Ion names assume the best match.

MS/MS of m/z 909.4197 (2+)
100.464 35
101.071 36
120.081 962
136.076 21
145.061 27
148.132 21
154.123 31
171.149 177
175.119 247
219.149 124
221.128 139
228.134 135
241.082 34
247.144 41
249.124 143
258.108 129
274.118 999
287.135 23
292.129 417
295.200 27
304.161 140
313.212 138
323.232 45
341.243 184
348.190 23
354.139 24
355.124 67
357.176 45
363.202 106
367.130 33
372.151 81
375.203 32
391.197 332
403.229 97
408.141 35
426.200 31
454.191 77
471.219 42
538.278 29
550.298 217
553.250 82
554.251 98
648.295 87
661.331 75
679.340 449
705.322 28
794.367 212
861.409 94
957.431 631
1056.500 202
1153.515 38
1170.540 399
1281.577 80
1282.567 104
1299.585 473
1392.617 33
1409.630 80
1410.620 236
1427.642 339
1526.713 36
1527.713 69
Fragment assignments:
- imm(Q), 101.071
- imm(F), 120.081
- imm(Y), 136.076
- b1, 145.061
- y1, 175.119
- internal FV-CO, 219.149
- internal VQ, 228.134
- internal FV, 247.144
- internal QE, 258.108
- b2-H2O, 274.118
- y2-NH3, 287.135
- b2, 292.129
- y2, 304.161
- internal QEN-H2O, 354.139
- internal VQE, 357.176
- a3, 363.202
- internal QEN, 372.151
- internal FVQ, 375.203
- b3, 391.197
- y3, 403.229
- internal YDE, 408.141
- internal VQEN, 471.219
- y4, 550.298
- b5, 648.295
- y5-H2O, 661.331
- y5, 679.340
- y11-H2O(2+), 705.322
- y6, 794.367
- b7, 861.409
- y7, 957.431
- y8, 1056.500
- y9-NH3, 1153.515
- y9, 1170.540
- y10-H2O, 1281.577
- y10-NH3, 1282.567
- y10, 1299.585
- y11-H2O, 1409.630
- y11-NH3, 1410.620
- y11, 1427.642
- y12, 1526.713
Assignment: [Carbamyl]-TFVQENVYDEFVER - 90%
Elemental formula: C81H116N20O28
Mass error: -1.1 ppm
Explained intensity: 84%
Cleavages seen: 13 of 13
Organism: Mus musculus
Measured neutral mass: 1816.825 Da
Residues the ladder does not order: none

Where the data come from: organism=Mus musculus. The protein sample was treated with trypsin for digestion. The fragments were produced by HCD.